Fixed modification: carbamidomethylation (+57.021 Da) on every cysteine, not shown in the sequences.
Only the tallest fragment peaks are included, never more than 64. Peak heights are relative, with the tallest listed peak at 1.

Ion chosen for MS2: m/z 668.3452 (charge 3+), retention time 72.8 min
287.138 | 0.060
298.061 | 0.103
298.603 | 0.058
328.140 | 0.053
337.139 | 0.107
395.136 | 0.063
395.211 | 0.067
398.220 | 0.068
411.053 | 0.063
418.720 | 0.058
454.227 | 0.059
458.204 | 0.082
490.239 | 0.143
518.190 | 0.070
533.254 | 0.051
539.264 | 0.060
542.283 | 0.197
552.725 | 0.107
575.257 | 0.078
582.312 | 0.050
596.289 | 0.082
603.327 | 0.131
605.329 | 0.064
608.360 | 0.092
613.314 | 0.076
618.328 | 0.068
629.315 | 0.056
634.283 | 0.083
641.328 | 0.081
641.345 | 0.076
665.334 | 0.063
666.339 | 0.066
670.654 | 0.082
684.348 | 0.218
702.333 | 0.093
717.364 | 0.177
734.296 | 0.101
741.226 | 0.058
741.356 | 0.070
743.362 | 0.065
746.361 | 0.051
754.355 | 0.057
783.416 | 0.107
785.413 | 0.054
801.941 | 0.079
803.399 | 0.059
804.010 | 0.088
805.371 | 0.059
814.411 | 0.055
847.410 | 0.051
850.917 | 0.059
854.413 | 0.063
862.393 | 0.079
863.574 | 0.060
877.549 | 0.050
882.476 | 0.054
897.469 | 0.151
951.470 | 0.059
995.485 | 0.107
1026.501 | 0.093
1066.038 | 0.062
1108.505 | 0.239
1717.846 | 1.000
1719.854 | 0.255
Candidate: TAIPINAMHGDLQVFGYR, very likely
Formula: C90H139N25O25S | Calculated mass: 2002.0095 Da | Mass error: +2.1 ppm | Intensity explained: 26% | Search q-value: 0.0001 | Protein's organism: Flavobacterium johnsoniae | Measured neutral mass: 2002.014 Da
Ion assignments:
395.211	y3
542.283	y4
641.345	y5
882.476	y7
596.289	y10++
754.355	y13++
1717.846	y15
951.470	y17++
850.917	y15-NH3++

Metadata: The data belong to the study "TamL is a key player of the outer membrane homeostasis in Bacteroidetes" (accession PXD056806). Species sampled: Flavobacterium johnsoniae. The enzyme used for digestion was trypsin. MS used: timsTOF Pro.